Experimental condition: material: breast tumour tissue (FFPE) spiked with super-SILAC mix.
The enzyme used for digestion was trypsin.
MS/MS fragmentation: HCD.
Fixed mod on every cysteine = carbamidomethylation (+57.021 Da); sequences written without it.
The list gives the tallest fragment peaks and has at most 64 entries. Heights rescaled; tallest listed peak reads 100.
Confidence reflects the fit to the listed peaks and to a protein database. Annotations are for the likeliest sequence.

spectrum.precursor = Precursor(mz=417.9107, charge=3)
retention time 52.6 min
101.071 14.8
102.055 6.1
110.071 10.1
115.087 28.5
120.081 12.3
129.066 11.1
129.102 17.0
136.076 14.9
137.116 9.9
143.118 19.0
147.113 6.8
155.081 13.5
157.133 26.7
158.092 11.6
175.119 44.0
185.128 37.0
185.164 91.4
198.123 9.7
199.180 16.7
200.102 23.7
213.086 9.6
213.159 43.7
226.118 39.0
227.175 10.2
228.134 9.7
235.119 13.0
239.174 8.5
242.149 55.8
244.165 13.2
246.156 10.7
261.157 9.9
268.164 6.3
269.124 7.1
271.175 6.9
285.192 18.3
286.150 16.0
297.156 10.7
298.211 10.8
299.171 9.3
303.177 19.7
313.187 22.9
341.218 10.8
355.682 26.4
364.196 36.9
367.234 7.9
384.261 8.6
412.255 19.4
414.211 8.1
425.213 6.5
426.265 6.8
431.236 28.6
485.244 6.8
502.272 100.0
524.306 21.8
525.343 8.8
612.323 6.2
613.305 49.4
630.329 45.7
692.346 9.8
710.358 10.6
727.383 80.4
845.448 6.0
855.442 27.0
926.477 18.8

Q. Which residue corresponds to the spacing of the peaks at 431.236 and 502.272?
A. gap=71.036; residue=alanine (A); residue mass=71.037

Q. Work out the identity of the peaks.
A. 175.119: y1, 303.177: y2, 431.236: y3, 502.272: y4, 630.329: y5, 727.383: y6, 364.196: y6^2, 855.442: y8, 926.477: y9, 213.159: b2, 525.343: b6, 158.092: y1-NH3, 286.150: y2-NH3, 414.211: y3-NH3, 485.244: y4-NH3, 613.305: y5-NH3, 710.358: y6-NH3, 355.682: y6-NH3^2, 185.164: a2, 129.066: internal AG, 157.133: internal LA-CO, 185.128: internal LA, 198.123: internal PQ-CO, 199.180: internal LL-CO, 200.102: internal QA, 226.118: internal PQ, 227.175: internal LL, 242.149: internal LAG, 297.156: internal APQ, 298.211: internal LLA, 313.187: internal LAGA, 425.213: internal PQAQ, 101.071: immonium Q

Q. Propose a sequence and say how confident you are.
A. VLLAGAPQAQQR
Confidence in the match: confident

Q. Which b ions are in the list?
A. b2 and b6.